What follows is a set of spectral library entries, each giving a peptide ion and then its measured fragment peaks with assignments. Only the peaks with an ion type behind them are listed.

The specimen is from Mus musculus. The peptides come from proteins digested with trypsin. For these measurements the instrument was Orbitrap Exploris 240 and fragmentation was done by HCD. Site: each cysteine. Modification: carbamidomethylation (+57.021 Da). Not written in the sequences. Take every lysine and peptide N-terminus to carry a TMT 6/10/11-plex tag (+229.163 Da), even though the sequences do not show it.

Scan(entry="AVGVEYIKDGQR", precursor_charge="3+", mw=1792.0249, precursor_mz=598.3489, mzs=[112.087,136.076,158.092,175.119,186.087,230.170,273.212,301.207,360.199,372.281,400.276,457.296,473.291,475.227,528.370,554.819,556.366,592.346,657.413,659.911,685.408,697.385,717.423,746.919,749.439,815.458,848.471,961.555,1091.602,1108.631,1237.678,1393.767], intensities=[0.06,0.23,0.07,0.40,0.04,0.58,0.11,0.25,1.00,0.05,0.15,0.21,0.05,0.05,0.05,0.11,0.19,0.05,0.08,0.17,0.29,0.15,0.51,0.15,0.05,0.05,0.17,0.06,0.04,0.05,0.07,0.06], annotation=["imm(R-NH3)","imm(Y)","y1-NH3","y1","int. GQ","intact tag","a1","b1","y3","a2","b2","b3","y6²⁺","y4","a4","y7²⁺","b4","precursor-H2O³⁺","a5","b8²⁺","b5","y10²⁺","b9²⁺","y11²⁺","int. YIKD","y5-NH3","b6","b7","y7-NH3","y7","y8","y10"])
Match confidence: near certain, 99%

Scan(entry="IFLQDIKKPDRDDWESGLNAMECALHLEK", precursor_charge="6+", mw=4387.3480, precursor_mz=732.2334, mzs=[110.071,120.081,133.043,159.092,223.155,230.170,251.150,343.254,376.276,378.234,505.318,550.311,605.827,614.831,618.403,680.352,715.871,755.461,758.117,772.892,846.492,868.547,892.171,911.172,948.868,986.882,987.216,1010.563], intensities=[1.00,0.47,0.19,0.11,0.10,0.56,0.14,0.10,0.59,0.57,0.73,0.21,0.10,0.20,0.92,0.25,0.20,0.69,0.17,0.15,0.31,0.17,0.10,0.47,0.22,0.32,0.65,0.16], annotation=["imm(H)","imm(F)","imm(C(cam))","imm(W)","int. LH-CO","intact tag","int. LH","b1","y1","y4²⁺","y2","y7²⁺","y8-H2O²⁺","y8²⁺","y3","y9²⁺","y10²⁺","y4","b13³⁺","y11²⁺","b5","y5","b16³⁺","b17³⁺","b18³⁺","b19³⁺","b19³⁺ M+1","b20³⁺"])
Match confidence: near certain, 99%

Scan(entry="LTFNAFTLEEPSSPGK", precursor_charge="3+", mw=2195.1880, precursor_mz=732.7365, mzs=[120.081,157.097,167.081,185.092,187.144,215.139,230.170,241.081,243.133,254.113,259.092,265.678,272.124,309.194,343.254,376.275,401.236,433.297,444.302,530.349,591.370,617.381,704.412,705.412,748.454,776.449,801.466,895.522,912.494,923.517,930.508,1006.554,1024.564,1059.548,1137.647,1266.690,1395.737], intensities=[0.66,0.09,0.09,0.08,0.10,0.12,0.40,0.06,0.11,0.14,0.06,0.20,0.05,0.06,0.09,0.33,0.07,0.23,0.11,1.00,0.13,0.29,0.24,0.58,0.10,0.79,0.79,0.09,0.06,0.32,0.09,0.32,0.32,0.06,0.07,0.11,0.07], annotation=["imm(F)","int. PS-CO","int. PS-H2O","int. PS","int. TL-CO","int. TL","intact tag","int. EE-H2O","int. LE","int. PSS-H2O","int. EE","y3²⁺","int. PSS","y4²⁺","b1","y1","y6²⁺","y2","b2","y3","b3","y4","y5","b4","a5","b5","y6","a6","y7-H2O","b6","y7","b7-H2O","b7","y8","b8","b9","b10"])
Match confidence: near certain, 99%

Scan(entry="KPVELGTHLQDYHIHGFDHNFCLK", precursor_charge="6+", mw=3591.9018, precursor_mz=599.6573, mzs=[110.071,120.081,133.043,136.075,223.155,230.170,251.150,294.217,301.129,376.275,440.939,456.799,457.182,478.634,489.359,513.340,521.320,541.852,559.662,583.370,587.427,592.375,614.017,649.389,659.702,660.904,683.841,717.446,752.371,796.458,838.990,849.455,910.500,920.521], intensities=[1.00,0.15,0.03,0.05,0.02,0.14,0.03,0.05,0.02,0.26,0.05,0.08,0.07,0.02,0.22,0.03,0.03,0.11,0.21,0.05,0.03,0.17,0.04,0.20,0.07,0.08,0.03,0.03,0.04,0.08,0.10,0.03,0.04,0.05], annotation=["imm(H)","imm(F)","imm(C(cam))","imm(Y)","int. HL-CO","intact tag","int. HL","b1²⁺","int. YH","y1","b8³⁺","b4²⁺","int. HGFD","b9³⁺","y2","b5²⁺","b10³⁺","b6²⁺","b11³⁺","b7-H2O²⁺","b1","b7²⁺","b12³⁺","y3","b13³⁺","b8²⁺","y9²⁺","b9²⁺","y10²⁺","y4","b11²⁺","b18³⁺","y5","b12²⁺"])
Match confidence: near certain, 99%

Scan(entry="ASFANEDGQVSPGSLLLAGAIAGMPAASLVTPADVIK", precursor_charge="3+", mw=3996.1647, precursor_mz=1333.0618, mzs=[141.102,155.081,169.097,224.103,230.170,240.134,242.113,242.150,313.186,327.166,329.144,355.197,376.275,383.193,388.239,440.250,468.281,489.358,535.307,539.319,581.365,588.427,606.344,703.455,720.388,849.427,871.544,964.457,972.591,1021.475,1071.660,1121.544,1149.537,1184.744,1220.612,1248.605,1271.777,1317.626,1335.636,1342.812,1510.903,1576.740,1698.962], intensities=[0.06,0.05,0.09,0.13,0.09,0.12,0.12,0.05,0.05,0.09,0.05,0.14,0.40,0.08,0.06,0.11,0.19,0.22,0.09,0.08,0.10,0.44,0.19,0.10,0.09,0.16,1.00,0.40,0.55,0.10,0.28,0.11,0.54,0.10,0.06,0.80,0.21,0.36,0.95,0.05,0.55,0.06,0.08], annotation=["int. PA-CO","int. PG","int. PA","int. SPG-H2O","intact tag","int. PAA","int. SPG","int. LAG","int. LAGA","int. PAAS","int. SPGS","int. PGSL","y1","int. PADV","b2","int. PAASL","int. PGSLL","y2","b3","int. PAASLV","int. PGSLLL","y3","b4","y4","b5","b6","y6","b7","y7","b8","y8","a9","b9","y9","a10","b10","y10","b11-H2O","b11","y11","y13","b14","y15"])
Match confidence: near certain, 99%